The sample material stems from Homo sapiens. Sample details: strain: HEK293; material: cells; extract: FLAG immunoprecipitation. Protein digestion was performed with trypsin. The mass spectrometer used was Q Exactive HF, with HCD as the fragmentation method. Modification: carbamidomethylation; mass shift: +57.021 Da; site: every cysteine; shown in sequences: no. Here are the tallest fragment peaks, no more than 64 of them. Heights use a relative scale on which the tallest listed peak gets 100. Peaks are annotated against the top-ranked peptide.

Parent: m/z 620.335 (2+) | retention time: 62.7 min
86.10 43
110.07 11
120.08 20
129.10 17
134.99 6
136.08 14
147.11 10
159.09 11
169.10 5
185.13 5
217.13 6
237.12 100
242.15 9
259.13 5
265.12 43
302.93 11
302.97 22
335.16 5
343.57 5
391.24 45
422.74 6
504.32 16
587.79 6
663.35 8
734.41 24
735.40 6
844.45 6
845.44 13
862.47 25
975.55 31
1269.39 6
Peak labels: Imm-L/I 86.10; Imm-F 120.08; y1-H2O 129.10; Imm-Y 136.08; y1 147.11; a2 237.12; internal IQ 242.15; b2 265.12; y3 391.24; y7-H2O(2+) 422.74; y4 504.32; y6 734.41; y7-H2O 844.45; y7-NH3 845.44; y7 862.47; y8 975.55
Candidate peptides:
1. TYIQTELPFK: 0.99
Molecular formula: C59H90N12O17; Share of listed intensity explained: 78%; Bond coverage: 6 of 9; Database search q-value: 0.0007; Protein match: Protein Wiz (WIZ, O95785); Location: 1373-1382; Precursor neutral mass: 1238.655 Da; Order not fixed by the main ion series: T1-Y2, T5-E6, P8-F9